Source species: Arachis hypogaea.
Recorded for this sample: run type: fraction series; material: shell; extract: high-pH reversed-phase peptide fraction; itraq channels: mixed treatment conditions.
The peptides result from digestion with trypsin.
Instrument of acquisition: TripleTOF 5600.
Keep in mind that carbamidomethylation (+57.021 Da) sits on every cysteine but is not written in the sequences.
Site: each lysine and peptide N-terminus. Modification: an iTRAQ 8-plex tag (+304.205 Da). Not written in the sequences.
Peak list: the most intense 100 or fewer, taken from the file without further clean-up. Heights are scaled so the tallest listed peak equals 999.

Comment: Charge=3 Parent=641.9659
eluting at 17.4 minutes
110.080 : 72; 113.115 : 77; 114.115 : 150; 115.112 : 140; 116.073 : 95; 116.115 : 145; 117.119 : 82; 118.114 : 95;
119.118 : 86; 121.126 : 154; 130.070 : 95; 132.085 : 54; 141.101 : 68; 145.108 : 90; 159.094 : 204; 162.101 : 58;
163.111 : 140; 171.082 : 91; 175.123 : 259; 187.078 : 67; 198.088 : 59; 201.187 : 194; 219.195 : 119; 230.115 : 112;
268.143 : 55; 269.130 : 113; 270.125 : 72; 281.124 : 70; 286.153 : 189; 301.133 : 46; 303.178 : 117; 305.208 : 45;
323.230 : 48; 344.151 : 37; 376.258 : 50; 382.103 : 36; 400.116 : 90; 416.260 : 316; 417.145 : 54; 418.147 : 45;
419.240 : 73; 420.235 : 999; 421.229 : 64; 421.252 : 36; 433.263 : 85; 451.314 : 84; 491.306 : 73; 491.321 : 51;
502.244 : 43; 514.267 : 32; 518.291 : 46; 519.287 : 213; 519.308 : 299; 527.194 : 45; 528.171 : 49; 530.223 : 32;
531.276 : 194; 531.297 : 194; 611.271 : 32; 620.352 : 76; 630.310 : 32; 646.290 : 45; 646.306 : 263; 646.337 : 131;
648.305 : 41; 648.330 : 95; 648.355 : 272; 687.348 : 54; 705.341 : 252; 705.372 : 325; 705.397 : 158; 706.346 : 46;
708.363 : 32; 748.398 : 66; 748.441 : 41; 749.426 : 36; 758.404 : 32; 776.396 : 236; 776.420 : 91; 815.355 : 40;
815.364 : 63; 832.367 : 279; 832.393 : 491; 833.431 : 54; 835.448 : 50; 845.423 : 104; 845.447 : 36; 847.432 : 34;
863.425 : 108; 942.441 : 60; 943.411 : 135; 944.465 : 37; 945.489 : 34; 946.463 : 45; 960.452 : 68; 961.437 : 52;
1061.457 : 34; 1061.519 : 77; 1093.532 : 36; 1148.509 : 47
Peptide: DVEGASTQWDDIQR
P(correct): 99%
Other candidates: none
Modified residues: only the fixed ones; Monoisotopic mass: 1922.9277 Da; Share of listed intensity explained: 52%; Cleavages seen: 12 of 13; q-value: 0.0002; Order not fixed by the main ion series: Q13-R14
Peak labels:
| m/z | ion |
|---|---|
| 113.12 | reporter ion |
| 114.12 | reporter ion |
| 115.11 | reporter ion |
| 116.12 | reporter ion |
| 117.12 | reporter ion |
| 118.11 | reporter ion |
| 119.12 | reporter ion |
| 159.09 | W immonium |
| 230.12 | TQ internal |
| 286.15 | y2-NH3 |
| 303.18 | y2 |
| 416.26 | y3 |
| 420.24 | b1 |
| 491.31 | a2 |
| 514.27 | y4-NH3 |
| 519.31 | b2 |
| 530.22 | WDDI internal |
| 531.30 | y4 |
| 620.35 | a3 |
| 646.31 | y5 |
| 648.36 | b3 |
| 687.35 | b4-H2O |
| 705.37 | b4 |
| 758.40 | b5-H2O |
| 776.42 | b5 |
| 815.36 | y6-NH3 |
| 832.39 | y6 |
| 835.45 | a6 |
| 845.42 | b6-H2O |
| 863.43 | b6 |
| 942.44 | y7-H2O |
| 943.41 | y7-NH3 |
| 946.46 | b7-H2O |
| 960.45 | y7 |
| 1061.52 | y8 |